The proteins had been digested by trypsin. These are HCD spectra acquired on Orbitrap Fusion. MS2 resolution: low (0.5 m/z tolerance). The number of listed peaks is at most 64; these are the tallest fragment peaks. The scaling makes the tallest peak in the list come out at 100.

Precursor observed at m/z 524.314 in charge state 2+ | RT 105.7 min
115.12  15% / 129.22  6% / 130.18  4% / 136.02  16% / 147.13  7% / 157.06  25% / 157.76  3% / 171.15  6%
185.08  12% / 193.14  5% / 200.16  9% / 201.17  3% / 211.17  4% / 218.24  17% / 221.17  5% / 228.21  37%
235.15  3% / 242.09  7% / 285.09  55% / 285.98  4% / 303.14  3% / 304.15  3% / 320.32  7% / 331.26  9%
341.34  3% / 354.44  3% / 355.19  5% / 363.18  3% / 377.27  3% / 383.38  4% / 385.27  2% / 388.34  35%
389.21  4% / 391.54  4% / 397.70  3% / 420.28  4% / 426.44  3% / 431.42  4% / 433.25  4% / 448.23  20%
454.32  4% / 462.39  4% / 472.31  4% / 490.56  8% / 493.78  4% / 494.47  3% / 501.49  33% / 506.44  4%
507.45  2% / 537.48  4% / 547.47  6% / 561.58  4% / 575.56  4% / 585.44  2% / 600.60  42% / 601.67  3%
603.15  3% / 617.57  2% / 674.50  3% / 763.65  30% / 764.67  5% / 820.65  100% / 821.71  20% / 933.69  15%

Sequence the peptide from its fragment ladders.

Precursor m/z = 524.314, charge = 2+, neutral mass = 1046.613 Da.

Start at 19.018 (water plus a proton) and follow the y series from the C-terminus:
y1 147.13: +128.11 = K/Q
y2 218.24: +71.11 = A
y3 331.26: +113.02 = L/I
y4 388.34: +57.08 = G
y5 501.49: +113.15 = L/I
y6 600.60: +99.11 = V
y7 763.65: +163.05 = Y
y8 820.65: +57.00 = G
y9 933.69: +113.04 = L/I
From the last y ion to the whole peptide (MH+): 113.93 = a gap consistent with N, or G + G

Beginning at a proton (1.007), read the b ions from the N-terminus:
b ion 115.12: +114.11 = a gap consistent with N, or G + G
b ion 228.21: +113.09 = L/I
b ion 285.09: +56.88 = G
b ion 448.23: +163.14 = Y
b ion 547.47: +99.24 = V

These steps get as far as <114.11>LGYVLGLA(K/Q), leaving the gaps open. L stands for leucine or isoleucine, which have the same mass.

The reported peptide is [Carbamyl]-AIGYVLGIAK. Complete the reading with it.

The gap of 114.11 is [Carbamyl]-A, calculated 114.043.
Peptide mass: 1046.612 Da (calculated).

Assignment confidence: 0.90
Fragment matches: 115.12 [b1], 129.22 [y1-18], 136.02 [Imm-Y], 147.13 [y1], 200.16 [a2 or y2-18], 218.24 [y2], 228.21 [b2], 285.09 [b3], 331.26 [y3], 388.34 [y4], 389.21 [y4 13C], 420.28 [a4], 448.23 [b4], 501.49 [y5], 547.47 [b5], 600.60 [y6], 601.67 [y6 13C], 763.65 [y7], 764.67 [y7 13C], 820.65 [y8], 821.71 [y8 13C], 933.69 [y9]